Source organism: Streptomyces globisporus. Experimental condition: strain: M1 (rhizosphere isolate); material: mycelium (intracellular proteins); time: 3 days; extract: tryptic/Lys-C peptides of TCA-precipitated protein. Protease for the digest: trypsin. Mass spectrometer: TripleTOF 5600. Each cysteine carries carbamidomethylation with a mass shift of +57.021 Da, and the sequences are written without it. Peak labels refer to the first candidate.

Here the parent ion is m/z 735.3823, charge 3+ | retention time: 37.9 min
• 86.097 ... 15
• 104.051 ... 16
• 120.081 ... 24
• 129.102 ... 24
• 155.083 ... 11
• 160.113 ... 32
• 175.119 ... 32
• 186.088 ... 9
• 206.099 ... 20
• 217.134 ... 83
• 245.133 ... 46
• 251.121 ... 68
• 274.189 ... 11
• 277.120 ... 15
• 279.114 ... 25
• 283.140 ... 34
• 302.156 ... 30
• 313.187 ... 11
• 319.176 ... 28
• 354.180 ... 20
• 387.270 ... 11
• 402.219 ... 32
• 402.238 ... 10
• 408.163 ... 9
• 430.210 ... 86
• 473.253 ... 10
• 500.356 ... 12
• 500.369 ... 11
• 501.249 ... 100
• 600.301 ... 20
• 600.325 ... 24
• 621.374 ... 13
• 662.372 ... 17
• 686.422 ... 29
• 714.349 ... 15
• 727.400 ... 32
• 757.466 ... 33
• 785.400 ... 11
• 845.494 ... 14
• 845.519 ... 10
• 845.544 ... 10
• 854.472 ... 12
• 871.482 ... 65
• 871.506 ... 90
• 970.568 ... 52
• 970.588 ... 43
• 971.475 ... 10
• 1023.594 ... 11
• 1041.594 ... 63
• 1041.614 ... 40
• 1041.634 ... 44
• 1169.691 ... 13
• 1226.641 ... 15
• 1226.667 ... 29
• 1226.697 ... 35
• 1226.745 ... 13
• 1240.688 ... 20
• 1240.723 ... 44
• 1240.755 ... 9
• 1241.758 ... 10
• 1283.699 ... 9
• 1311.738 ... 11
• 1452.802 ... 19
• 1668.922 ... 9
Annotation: y8 at 845.519; y12 at 1240.723; y13 at 1311.738; b2 at 279.114; b3 at 408.163; y1-H2O at 129.102; a2 at 251.121; imm(L/I) at 86.097; imm(M) at 104.051; imm(F) at 120.081
Sequence: MFEEAGVEAPANLADLKTVAK
Estimated confidence: 0.90
Alternative assignments: n/a
Mods: none; Monoisotopic mass: 2203.1195 Da; Precursor error: +2.5 ppm; Bond coverage: 5 of 20; Source protein: Maltodextrin ABC transporter, substrate-binding protein MdxE (SGL43_01338, A0ABM9GUI5); Residues: 161-181; Protein's organism: Streptomyces globisporus